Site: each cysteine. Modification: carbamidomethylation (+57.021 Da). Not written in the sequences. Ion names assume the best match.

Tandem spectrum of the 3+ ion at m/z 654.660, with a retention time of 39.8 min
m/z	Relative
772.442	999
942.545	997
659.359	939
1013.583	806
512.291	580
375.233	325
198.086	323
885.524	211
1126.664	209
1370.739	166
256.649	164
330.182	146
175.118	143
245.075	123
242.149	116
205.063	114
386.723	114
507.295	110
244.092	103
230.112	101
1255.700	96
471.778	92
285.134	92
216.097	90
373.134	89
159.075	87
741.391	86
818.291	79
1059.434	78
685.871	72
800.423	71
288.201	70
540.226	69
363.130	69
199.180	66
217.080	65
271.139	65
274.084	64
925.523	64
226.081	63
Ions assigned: 175.118 is y1 +R, 288.201 is y2 +L, 375.233 is y3 +S, 512.291 is y4 +H, 256.649 is y4 2+, 659.359 is y5 +F, 330.182 is y5 2+, 772.442 is y6 +L, 386.723 is y6 2+, 885.524 is y7 +I, 942.545 is y8 +G, 471.778 is y8 2+, 1013.583 is y9 +A, 507.295 is y9 2+, 1126.664 is y10 +L, 1255.700 is y11 +Q(deam), 1370.739 is y12 +D, 685.871 is y12 2+, 800.423 is y14 2+ +TQ, 159.075 is b2 +AS, 216.097 is b3 +G, 363.130 is b4 +M(ox), 925.523 is y8-NH3, 741.391 is y13-NH3 2+, 198.086 is b3-H2O, 818.291 is b8-H2O, 1059.434 is b11-H2O, 205.063 is int. GM(ox), 217.080 is int. DQ(deam)-CO, 230.112 is int. TQ, 242.149 is int. LAG, 244.092 is int. QD, 245.075 is int. DQ(deam), 285.134 is int. FH, 373.134 is int. QDQ(deam)
Proposed sequence: ASGM(ox)TQDQ(deam)LAGILFHSLR [confident]
Modified residues: oxidation on M4 and deamidation on Q8
Chemical formula: C84H136N24O28S
Share of listed intensity explained: 96%
Backbone bonds with an ion: 15 of 17
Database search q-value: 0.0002
Stretches of unproven order: A1-S2, T5-Q6

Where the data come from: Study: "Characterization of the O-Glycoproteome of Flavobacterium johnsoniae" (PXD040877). The sample originates from Flavobacterium johnsoniae UW101. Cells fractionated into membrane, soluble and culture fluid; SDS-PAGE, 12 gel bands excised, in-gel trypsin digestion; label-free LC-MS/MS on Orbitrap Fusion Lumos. Experimental condition: strain: UW101; material: soluble fraction; extract: SDS-PAGE gel bands, trypsin digest. The peptides come from proteins digested with trypsin. Instrument: Orbitrap Fusion Lumos.